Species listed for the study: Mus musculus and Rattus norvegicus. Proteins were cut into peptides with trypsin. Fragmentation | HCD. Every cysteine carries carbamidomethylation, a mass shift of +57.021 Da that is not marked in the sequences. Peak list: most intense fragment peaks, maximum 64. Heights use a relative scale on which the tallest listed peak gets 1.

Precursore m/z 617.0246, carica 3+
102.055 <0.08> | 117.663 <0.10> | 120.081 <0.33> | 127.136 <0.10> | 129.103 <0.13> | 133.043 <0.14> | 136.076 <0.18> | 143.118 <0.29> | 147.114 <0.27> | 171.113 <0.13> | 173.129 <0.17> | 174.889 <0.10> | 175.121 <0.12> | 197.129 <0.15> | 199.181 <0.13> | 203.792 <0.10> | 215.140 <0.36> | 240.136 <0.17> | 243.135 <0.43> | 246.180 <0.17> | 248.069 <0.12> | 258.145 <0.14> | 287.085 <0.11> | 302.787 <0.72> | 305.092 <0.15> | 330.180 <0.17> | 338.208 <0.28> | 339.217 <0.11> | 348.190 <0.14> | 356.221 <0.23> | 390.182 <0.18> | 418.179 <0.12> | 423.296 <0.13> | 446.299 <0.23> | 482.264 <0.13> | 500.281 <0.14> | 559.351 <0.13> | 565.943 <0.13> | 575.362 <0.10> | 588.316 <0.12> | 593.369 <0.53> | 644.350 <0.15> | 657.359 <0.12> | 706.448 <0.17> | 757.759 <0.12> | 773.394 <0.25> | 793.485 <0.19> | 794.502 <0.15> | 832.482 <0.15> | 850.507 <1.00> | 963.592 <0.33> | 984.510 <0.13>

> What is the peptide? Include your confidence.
{"ELLICSGILGSIFSIVK": "confident, 99%"}

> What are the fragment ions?
y1 = 147.114, y2 = 246.180, y4 = 446.299, y5 = 593.369, y6 = 706.448, y7 = 793.485, y8 = 850.507, y9 = 963.592, b2 = 243.135, b3 = 356.221, b7 = 773.394, y1-H2O = 129.103, y5-H2O = 575.362, b3-H2O = 338.208, a1 = 102.055, a2 = 215.140, int(GI-CO) = 143.118, int(GI) = 171.113, int(SGI-H2O) = 240.136, int(CS) = 248.069, int(SGI) = 258.145, int(CSG) = 305.092, int(ICSG) = 418.179, imm F = 120.081, imm C(cam) = 133.043

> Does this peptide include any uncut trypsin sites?
There are none.